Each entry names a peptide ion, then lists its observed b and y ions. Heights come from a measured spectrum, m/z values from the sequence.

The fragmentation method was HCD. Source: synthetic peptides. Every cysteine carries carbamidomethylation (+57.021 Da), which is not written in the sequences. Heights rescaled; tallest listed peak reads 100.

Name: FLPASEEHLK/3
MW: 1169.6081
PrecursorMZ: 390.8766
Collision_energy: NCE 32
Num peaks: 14
147.11 31 y1
199.13 3 y3^2+
260.20 25 y2
261.16 25 b2
263.65 1 y4^2+
371.69 15 y6^2+
397.26 37 y3
407.21 15 y7^2+
455.74 45 y8^2+
526.30 24 y4
655.34 20 y5
742.37 100 y6
813.41 93 y7
910.46 2 y8

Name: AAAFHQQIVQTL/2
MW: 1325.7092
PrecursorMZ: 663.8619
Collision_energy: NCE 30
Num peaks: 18
132.10 26 y1
143.08 8 b2
214.12 7 b3
233.15 91 y2
361.21 17 y3
377.69 20 b7^2+
434.23 24 b8^2+
460.28 4 y4
483.76 9 b9^2+
498.25 19 b5
547.79 4 b10^2+
557.31 4 y9^2+
598.31 12 b11^2+
626.30 20 b6
754.36 76 b7
867.45 100 b8
966.52 80 b9
1094.57 30 b10

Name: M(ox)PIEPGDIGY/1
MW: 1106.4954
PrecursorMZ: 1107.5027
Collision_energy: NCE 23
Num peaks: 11
245.10 1 b2
358.18 4 b3
487.22 21 b4
621.29 100 y6
641.30 2 b6
750.33 18 y7
756.32 11 b7
863.41 4 y8
869.41 27 b8
926.43 9 b9
960.47 2 y9